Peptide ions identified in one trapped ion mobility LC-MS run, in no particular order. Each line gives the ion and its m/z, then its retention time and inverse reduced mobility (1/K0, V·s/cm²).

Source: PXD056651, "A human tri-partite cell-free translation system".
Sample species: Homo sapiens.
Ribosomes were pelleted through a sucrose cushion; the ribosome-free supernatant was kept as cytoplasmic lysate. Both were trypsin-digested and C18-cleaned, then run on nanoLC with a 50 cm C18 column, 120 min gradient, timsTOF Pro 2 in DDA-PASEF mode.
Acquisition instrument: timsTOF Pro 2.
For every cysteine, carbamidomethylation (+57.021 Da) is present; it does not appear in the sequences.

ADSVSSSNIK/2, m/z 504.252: 13.8 min, 1/K0 0.839
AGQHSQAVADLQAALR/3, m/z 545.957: 53.0 min, 1/K0 0.858
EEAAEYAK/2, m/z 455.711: 11.8 min, 1/K0 0.819
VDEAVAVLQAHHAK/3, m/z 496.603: 33.3 min, 1/K0 0.779
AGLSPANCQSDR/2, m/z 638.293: 17.8 min, 1/K0 0.907
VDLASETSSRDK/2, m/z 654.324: 26.5 min, 1/K0 0.959
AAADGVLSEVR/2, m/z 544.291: 47.7 min, 1/K0 0.844
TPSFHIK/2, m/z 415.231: 22.9 min, 1/K0 0.747
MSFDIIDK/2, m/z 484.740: 69.3 min, 1/K0 0.811
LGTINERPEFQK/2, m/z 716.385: 37.3 min, 1/K0 0.980
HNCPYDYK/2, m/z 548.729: 13.4 min, 1/K0 0.854
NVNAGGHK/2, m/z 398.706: 0.1 min, 1/K0 0.725
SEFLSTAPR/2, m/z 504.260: 39.7 min, 1/K0 0.820
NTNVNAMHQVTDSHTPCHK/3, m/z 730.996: 19.1 min, 1/K0 0.926
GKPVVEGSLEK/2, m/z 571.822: 19.9 min, 1/K0 0.887
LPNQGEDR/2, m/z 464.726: 10.7 min, 1/K0 0.788
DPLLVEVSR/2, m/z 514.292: 63.4 min, 1/K0 0.846
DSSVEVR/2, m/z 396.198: 13.9 min, 1/K0 0.753
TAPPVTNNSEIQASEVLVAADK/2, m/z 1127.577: 74.4 min, 1/K0 1.222
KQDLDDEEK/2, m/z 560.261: 9.0 min, 1/K0 0.887
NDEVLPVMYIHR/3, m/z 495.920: 70.8 min, 1/K0 0.803
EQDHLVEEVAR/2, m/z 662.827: 32.1 min, 1/K0 0.939
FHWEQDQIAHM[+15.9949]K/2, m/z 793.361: 34.4 min, 1/K0 1.070
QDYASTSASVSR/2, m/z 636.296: 20.4 min, 1/K0 0.923
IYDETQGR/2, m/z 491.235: 13.7 min, 1/K0 0.815
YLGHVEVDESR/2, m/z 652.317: 28.9 min, 1/K0 0.947
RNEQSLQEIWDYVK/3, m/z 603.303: 79.3 min, 1/K0 0.841
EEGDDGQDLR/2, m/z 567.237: 13.4 min, 1/K0 0.854
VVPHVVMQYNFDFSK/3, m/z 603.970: 76.6 min, 1/K0 0.825
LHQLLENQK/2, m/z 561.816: 20.2 min, 1/K0 0.871
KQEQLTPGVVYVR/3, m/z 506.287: 47.5 min, 1/K0 0.831
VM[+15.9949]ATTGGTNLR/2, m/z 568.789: 19.3 min, 1/K0 0.870
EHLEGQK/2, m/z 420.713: 6.4 min, 1/K0 0.746
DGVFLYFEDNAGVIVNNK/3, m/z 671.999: 103.0 min, 1/K0 0.907
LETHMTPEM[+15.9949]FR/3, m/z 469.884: 40.2 min, 1/K0 0.768
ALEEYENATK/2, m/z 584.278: 26.7 min, 1/K0 0.876
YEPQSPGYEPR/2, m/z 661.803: 29.8 min, 1/K0 0.934
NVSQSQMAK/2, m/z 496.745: 10.1 min, 1/K0 0.818
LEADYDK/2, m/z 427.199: 16.4 min, 1/K0 0.752